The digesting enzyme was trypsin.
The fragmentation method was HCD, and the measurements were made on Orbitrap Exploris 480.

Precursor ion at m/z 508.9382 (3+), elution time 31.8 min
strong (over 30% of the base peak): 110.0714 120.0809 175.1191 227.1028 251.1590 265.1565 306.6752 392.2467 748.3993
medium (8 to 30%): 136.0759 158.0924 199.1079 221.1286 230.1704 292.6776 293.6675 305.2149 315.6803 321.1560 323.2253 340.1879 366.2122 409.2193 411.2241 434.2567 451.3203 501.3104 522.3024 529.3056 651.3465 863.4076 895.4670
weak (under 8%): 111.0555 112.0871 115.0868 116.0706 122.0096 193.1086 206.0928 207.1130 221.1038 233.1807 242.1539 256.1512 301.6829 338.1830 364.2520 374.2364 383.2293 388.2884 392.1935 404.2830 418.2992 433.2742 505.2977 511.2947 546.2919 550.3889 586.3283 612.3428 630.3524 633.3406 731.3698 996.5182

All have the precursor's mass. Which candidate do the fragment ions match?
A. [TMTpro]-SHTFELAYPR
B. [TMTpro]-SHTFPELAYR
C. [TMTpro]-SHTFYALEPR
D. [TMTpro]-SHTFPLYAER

The peptide is [TMTpro]-SHTFPELAYR (B). b and y ions matched in the spectrum: 9 for A, 13 for B, 9 for C and 10 for D.

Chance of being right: 0.99
What each peak is:
110.07	H immonium
112.09	R-NH3 immonium
120.08	F immonium
136.08	Y immonium
158.09	y1-NH3
175.12	y1
199.11	int(PE-CO)
227.10	int(PE)
256.15	b2-H2O 2+
265.16	b2 2+
305.21	tag ion
306.68	b3-H2O 2+
315.68	b3 2+
321.16	y2-NH3
338.18	y2
340.19	int(PEL)
364.25	a1
392.19	y3-NH3
392.25	b1
409.22	y3
411.22	int(PELA)
501.31	a2
511.29	b2-H2O
522.30	y4
529.31	b2
612.34	b3-H2O
630.35	b3
633.34	y5-H2O
651.35	y5
731.37	y6-NH3
748.40	y6
895.47	y7
996.52	y8